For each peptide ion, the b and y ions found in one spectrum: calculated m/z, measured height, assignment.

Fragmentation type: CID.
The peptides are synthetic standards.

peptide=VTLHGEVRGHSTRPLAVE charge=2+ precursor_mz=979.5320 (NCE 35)
451.266 50 <b4>
508.288 40 <b5>
528.303 80 <y5>
533.786 20 <y10(2+)>
543.794 20 <b10(2+)>
587.310 20 <b11(2+)>
611.836 10 <y11(2+)>
637.330 160 <b6>
637.834 50 <b12(2+)>
661.370 210 <y12(2+)>
684.404 50 <y6>
715.884 350 <b13(2+)>
725.892 50 <y13(2+)>
736.399 100 <b7>
754.402 90 <y14(2+)>
764.411 30 <b14(2+)>
785.452 90 <y7>
820.953 100 <b15(2+)>
822.932 140 <y15(2+)>
856.471 370 <b16(2+)>
872.484 130 <y8>
879.474 110 <y16(2+)>
892.500 1000 <b8>
906.005 830 <b17(2+)>
929.998 50 <y17(2+)>
949.521 330 <b9>
1009.543 140 <y9>
1066.564 470 <y10>
1086.580 100 <b10>
1173.612 50 <b11>
1222.665 30 <y11>
1274.660 30 <b12>
1321.734 180 <y12>
1430.761 40 <b13>
1507.798 20 <y14>

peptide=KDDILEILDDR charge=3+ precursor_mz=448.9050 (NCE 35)
175.119 20 <y1>
259.632 240 <y4(2+)>
290.146 90 <y2>
293.166 50 <b5(2+)>
316.174 340 <y5(2+)>
357.687 180 <b6(2+)>
359.156 60 <b3>
380.695 70 <y6(2+)>
405.173 950 <y3>
414.229 340 <b7(2+)>
437.237 40 <y7(2+)>
470.771 1000 <b8(2+)>
472.240 170 <b4>
518.257 820 <y4>
528.285 60 <b9(2+)>
551.293 20 <y9(2+)>
585.324 220 <b5>
608.806 20 <y10(2+)>
631.341 240 <y5>
714.367 680 <b6>
760.384 60 <y6>
827.451 370 <b7>

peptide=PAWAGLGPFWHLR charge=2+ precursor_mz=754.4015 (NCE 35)
288.203 40 <y2>
355.176 120 <b3>
425.262 110 <y3>
426.214 180 <b4>
428.235 30 <y6(2+)>
456.746 20 <y7(2+)>
483.235 110 <b5>
541.798 30 <y9(2+)>
577.317 20 <y10(2+)>
596.319 260 <b6>
611.341 110 <y4>
653.341 120 <b7>
670.357 430 <y11(2+)>
705.875 110 <y12(2+)>
855.462 540 <y6>
897.462 40 <b9>
912.484 1000 <y7>
1025.568 180 <y8>
1082.589 540 <y9>
1083.541 360 <b10>
1153.626 240 <y10>
1220.600 70 <b11>
1333.684 80 <b12>
1339.706 40 <y11>

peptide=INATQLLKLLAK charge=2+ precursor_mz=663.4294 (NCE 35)
218.150 150 <y2>
228.134 140 <b2>
299.171 100 <b3>
331.234 140 <y3>
343.252 40 <y6(2+)>
400.219 60 <b4>
441.774 40 <b8(2+)>
444.318 440 <y4>
463.823 80 <y8(2+)>
498.316 50 <b9(2+)>
514.347 300 <y9(2+)>
528.278 510 <b5>
549.866 970 <y10(2+)>
554.858 60 <b10(2+)>
572.413 430 <y5>
590.377 120 <b11(2+)>
606.887 1000 <y11(2+)>
641.362 420 <b6>
685.497 470 <y6>
754.446 250 <b7>
798.581 500 <y7>
882.541 140 <b8>
926.640 440 <y8>
995.625 300 <b9>
1027.687 390 <y9>
1098.724 350 <y10>
1108.709 410 <b10>
1179.746 320 <b11>
1212.767 20 <y11>

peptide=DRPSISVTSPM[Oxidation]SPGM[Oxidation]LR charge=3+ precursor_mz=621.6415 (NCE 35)
272.135 19 <b2>
288.203 38 <y2>
295.160 38 <y5(2+)>
338.676 19 <y6(2+)>
369.188 38 <b3>
428.730 96 <b8(2+)>
460.720 1000 <y8(2+)>
472.246 135 <b9(2+)>
492.260 19 <y4>
504.236 269 <y9(2+)>
520.772 38 <b10(2+)>
554.760 154 <y10(2+)>
569.304 115 <b5>
589.313 231 <y5>
594.290 269 <b11(2+)>
604.294 269 <y11(2+)>
637.806 115 <b12(2+)>
647.810 38 <y12(2+)>
656.336 38 <b6>
676.345 115 <y6>
704.352 38 <y13(2+)>
714.843 19 <b14(2+)>
755.405 154 <b7>
788.361 58 <b15(2+)>
796.395 19 <y15(2+)>
823.380 38 <y7>
844.903 38 <b16(2+)>
856.452 135 <b8>
920.433 385 <y8>
943.484 385 <b9>
1007.465 58 <y9>

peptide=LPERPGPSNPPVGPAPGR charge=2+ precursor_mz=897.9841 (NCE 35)
329.193 40 <y3>
340.187 20 <b3>
496.288 200 <b4>
497.283 90 <y5>
554.305 120 <y6>
571.801 20 <b11(2+)>
621.336 10 <b12(2+)>
650.362 130 <b6>
653.373 20 <y7>
698.373 30 <b14(2+)>
728.394 1000 <y15(2+)>
733.891 40 <b15(2+)>
750.426 60 <y8>
782.418 10 <b16(2+)>
792.916 200 <y16(2+)>
810.928 20 <b17(2+)>
834.447 70 <b8>
841.442 70 <y17(2+)>
847.478 600 <y9>
948.490 330 <b9>
961.521 60 <y10>
1045.542 20 <b10>
1048.553 10 <y11>
1145.606 70 <y12>
1202.628 50 <y13>
1241.664 140 <b12>
1298.685 70 <b13>
1299.680 780 <y14>
1395.738 20 <b14>
1466.775 160 <b15>
1620.849 50 <b17>

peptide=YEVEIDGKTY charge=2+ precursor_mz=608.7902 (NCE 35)
182.081 70 <y1>
283.129 220 <y2>
293.113 820 <b2>
392.182 230 <b3>
411.224 40 <y3>
462.737 70 <y8(2+)>
468.245 250 <y4>
518.253 110 <b9(2+)>
521.224 260 <b4>
583.272 510 <y5>
634.308 230 <b5>
696.356 490 <y6>
749.335 180 <b6>
806.357 40 <b7>
825.399 590 <y7>
924.467 1000 <y8>
934.452 350 <b8>
1035.499 380 <b9>
1053.510 40 <y9>

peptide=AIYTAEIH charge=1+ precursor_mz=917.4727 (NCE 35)
269.161 50 <y2>
348.192 20 <b3>
398.203 80 <y3>
449.239 70 <b4>
469.241 80 <y4>
520.277 100 <b5>
570.288 180 <y5>
649.319 1000 <b6>
733.352 200 <y6>
762.403 410 <b7>

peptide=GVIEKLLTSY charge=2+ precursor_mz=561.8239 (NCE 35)
182.081 100 <y1>
269.113 210 <y2>
270.181 80 <b3>
370.161 480 <y3>
399.224 70 <b4>
471.287 40 <b9(2+)>
483.245 70 <y4>
483.779 1000 <y8(2+)>
527.319 60 <b5>
596.329 90 <y5>
640.403 120 <b6>
724.424 140 <y6>
753.487 860 <b7>
853.467 250 <y7>
854.535 390 <b8>
941.567 160 <b9>
966.551 190 <y8>

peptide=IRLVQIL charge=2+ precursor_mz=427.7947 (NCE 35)
132.102 137 <y1>
245.186 314 <y2>
270.192 59 <b2>
305.705 98 <b5(2+)>
362.247 1000 <b6(2+)>
373.245 137 <y3>
383.277 20 <b3>
482.345 196 <b4>
585.397 59 <y5>
610.404 608 <b5>
723.488 882 <b6>

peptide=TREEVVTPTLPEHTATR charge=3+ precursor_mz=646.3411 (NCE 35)
293.159 40 <y5(2+)>
347.204 20 <y3>
406.206 240 <y7(2+)>
408.217 50 <b7(2+)>
448.251 90 <y4>
456.743 10 <b8(2+)>
462.749 80 <y8(2+)>
507.267 40 <b9(2+)>
513.272 10 <y9(2+)>
516.241 30 <b4>
561.799 170 <y10(2+)>
563.809 40 <b10(2+)>
585.310 120 <y5>
612.335 70 <b11(2+)>
615.310 60 <b5>
714.378 240 <b6>
745.386 40 <b13(2+)>
795.910 20 <b14(2+)>
811.406 1000 <y7>
815.426 380 <b7>
831.428 10 <b15(2+)>
840.434 10 <y15(2+)>
881.952 20 <b16(2+)>
924.490 50 <y8>
1013.526 130 <b9>
1025.537 30 <y9>
1122.590 70 <y10>
1126.610 180 <b10>
1352.706 10 <b12>

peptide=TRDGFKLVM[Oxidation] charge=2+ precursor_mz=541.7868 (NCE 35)
166.053 180 <y1>
258.156 70 <b2>
265.122 230 <y2>
353.188 40 <b6(2+)>
373.183 120 <b3>
378.206 80 <y3>
409.730 250 <b7(2+)>
430.204 30 <b4>
459.264 1000 <b8(2+)>
491.263 20 <y8(2+)>
506.301 40 <y4>
577.273 140 <b5>
705.368 460 <b6>
710.391 80 <y6>
818.452 330 <b7>
825.417 90 <y7>
917.520 430 <b8>